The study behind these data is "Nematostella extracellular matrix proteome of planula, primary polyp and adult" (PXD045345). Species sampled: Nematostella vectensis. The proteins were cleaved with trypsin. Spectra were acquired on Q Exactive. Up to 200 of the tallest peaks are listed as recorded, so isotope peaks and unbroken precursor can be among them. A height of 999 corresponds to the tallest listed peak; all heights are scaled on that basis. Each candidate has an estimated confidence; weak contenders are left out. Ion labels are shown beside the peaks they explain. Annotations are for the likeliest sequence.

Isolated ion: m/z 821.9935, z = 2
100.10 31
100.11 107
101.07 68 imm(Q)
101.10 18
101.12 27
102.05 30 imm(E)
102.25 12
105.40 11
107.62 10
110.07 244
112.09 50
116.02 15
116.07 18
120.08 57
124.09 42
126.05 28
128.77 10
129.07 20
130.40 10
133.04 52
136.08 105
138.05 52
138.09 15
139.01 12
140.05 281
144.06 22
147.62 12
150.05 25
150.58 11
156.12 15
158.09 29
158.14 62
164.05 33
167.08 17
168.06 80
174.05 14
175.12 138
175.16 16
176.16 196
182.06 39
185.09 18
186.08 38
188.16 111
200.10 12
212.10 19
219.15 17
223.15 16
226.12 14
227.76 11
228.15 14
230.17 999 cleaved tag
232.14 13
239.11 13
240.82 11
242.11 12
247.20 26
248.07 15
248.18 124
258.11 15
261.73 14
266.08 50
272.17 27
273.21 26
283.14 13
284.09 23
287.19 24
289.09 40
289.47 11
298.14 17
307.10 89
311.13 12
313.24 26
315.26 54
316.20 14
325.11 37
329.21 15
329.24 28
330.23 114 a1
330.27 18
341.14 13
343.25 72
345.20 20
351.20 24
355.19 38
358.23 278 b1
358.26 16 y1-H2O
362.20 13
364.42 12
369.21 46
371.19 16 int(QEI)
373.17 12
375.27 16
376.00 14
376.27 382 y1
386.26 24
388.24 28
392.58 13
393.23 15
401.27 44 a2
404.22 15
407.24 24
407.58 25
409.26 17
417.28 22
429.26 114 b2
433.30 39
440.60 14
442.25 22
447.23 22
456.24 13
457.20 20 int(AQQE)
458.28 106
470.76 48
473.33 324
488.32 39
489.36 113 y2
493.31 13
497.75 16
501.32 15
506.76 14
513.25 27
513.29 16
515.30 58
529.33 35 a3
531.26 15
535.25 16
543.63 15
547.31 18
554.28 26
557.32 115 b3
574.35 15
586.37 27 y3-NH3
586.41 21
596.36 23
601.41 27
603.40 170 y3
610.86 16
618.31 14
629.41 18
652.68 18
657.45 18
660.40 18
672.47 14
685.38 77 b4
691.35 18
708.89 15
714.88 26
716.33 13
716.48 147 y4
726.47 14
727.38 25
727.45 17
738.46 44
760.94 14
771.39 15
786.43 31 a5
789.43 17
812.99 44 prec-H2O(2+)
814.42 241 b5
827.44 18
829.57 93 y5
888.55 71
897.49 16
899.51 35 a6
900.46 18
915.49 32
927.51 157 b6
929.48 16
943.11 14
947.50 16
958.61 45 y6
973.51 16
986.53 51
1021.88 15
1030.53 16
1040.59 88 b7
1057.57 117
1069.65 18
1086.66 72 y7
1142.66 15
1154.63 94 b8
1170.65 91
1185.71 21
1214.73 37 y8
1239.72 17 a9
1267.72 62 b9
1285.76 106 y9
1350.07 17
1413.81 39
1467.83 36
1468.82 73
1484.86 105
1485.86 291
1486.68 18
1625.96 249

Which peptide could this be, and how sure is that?
(tmt)-QAQQEILNLK(tmt)
Posterior probability: 90%

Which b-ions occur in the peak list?
b1, b2, b3, b4, b5, b6, b7, b8 and b9.

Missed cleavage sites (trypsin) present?
None.